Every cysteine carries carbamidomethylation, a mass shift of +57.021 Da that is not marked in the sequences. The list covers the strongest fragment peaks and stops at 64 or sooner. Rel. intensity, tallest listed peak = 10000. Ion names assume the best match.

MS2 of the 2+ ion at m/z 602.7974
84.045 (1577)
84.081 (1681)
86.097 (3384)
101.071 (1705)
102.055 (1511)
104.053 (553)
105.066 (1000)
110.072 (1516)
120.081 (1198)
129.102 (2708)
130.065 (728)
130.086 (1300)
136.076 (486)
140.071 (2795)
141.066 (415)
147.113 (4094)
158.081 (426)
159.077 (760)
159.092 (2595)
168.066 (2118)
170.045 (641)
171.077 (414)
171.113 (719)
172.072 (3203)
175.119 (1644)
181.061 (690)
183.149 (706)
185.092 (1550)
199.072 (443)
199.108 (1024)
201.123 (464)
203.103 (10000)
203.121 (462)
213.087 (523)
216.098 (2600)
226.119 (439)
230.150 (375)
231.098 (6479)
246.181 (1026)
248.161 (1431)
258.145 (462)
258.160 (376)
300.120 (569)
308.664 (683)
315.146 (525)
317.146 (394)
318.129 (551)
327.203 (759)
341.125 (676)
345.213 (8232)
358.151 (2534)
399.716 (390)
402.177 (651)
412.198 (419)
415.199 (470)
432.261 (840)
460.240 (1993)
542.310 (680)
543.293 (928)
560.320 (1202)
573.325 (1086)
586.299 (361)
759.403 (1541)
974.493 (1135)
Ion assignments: 84.05 imm E-H2O, 84.08 imm K-NH3, 86.10 imm L/I, 101.07 imm Q, 102.06 imm E, 129.10 y1-H2O+, 130.09 y1-NH3+, 147.11 y1+, 159.09 imm W, 171.11 internal-PT-CO, 199.11 internal-PT, 203.10 a2+, 213.09 b2-H2O+, 216.10 internal-SQ, 230.15 y2-H2O+, 231.10 b2+, 248.16 y2+, 300.12 b3-H2O+, 315.15 internal-QW, 318.13 b3+, 327.20 y3-H2O+, 345.21 y3+, 402.18 internal-SQW, 415.20 internal-WID, 460.24 y4+, 573.33 y5+, 759.40 y6+, 974.49 y8+
Sequence: TESQWIDPTK
Confidence in the match: high
Theoretical neutral mass: 1203.5772 Da
Precursor error: +2.6 ppm
Intensity explained: 65%
Bonds covered: 8 of 9
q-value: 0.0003
Source protein: Protein-export membrane protein SecG (secG, A0ABD4QRM6)
Residues: 78-87
Organism: Vibrio anguillarum
Residues whose order the peaks leave open: T1-E2

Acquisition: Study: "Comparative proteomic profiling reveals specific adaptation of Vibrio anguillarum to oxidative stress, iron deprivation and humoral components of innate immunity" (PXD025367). The sample was sourced from Vibrio anguillarum. The study examines how the fish pathogen Vibrio anguillarum adapts its proteome to conditions mimicking vibriosis: growth phase, oxidative stress, iron limitation and exposure to salmon serum (complement). Cell pellets and secretomes were profiled by label-free proteomics. Cultures in LB with 2% salt (LBs20) at 25°C harvested at several OD600 values or grown in M9va with salmon serum; pellet and secretome separated, bead homogenization, TCA precipitation, trypsin digestion, nanoLC-MS/MS on Ultimate 3000 with Q Exactive. Proteins were subjected to digestion with trypsin. Mass spectrometer Q Exactive, fragmentation HCD.